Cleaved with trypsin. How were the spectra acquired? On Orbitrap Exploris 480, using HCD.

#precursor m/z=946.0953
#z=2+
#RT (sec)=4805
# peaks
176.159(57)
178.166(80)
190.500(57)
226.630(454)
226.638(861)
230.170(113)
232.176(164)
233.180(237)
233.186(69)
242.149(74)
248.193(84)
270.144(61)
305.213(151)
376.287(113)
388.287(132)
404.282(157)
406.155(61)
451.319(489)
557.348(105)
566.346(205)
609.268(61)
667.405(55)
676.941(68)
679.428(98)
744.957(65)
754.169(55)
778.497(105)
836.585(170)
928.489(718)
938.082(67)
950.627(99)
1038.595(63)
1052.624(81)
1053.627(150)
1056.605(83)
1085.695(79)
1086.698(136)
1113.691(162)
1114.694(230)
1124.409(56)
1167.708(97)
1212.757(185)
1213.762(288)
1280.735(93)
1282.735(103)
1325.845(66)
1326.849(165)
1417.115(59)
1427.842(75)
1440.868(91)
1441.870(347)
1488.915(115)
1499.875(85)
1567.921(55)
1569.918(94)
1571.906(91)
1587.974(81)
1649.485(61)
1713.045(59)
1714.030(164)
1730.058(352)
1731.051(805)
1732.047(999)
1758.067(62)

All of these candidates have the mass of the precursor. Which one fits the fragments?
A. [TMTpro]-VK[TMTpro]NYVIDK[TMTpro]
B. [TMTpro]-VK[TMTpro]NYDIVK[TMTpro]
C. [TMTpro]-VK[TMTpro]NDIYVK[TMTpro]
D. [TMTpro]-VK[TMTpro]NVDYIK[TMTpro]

A; [TMTpro]-VK[TMTpro]NYVIDK[TMTpro].

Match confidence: 0.99
Fragment matches:
- intact tag, 305.213
- a1, 376.287
- b1, 404.282
- y1, 451.319
- b4²⁺, 557.348
- y2, 566.346
- y3, 679.428
- y4, 778.497
- b2, 836.585
- b3, 950.627
- a4, 1085.695
- b4, 1113.691
- b5, 1212.757
- b6, 1325.845
- b7, 1440.868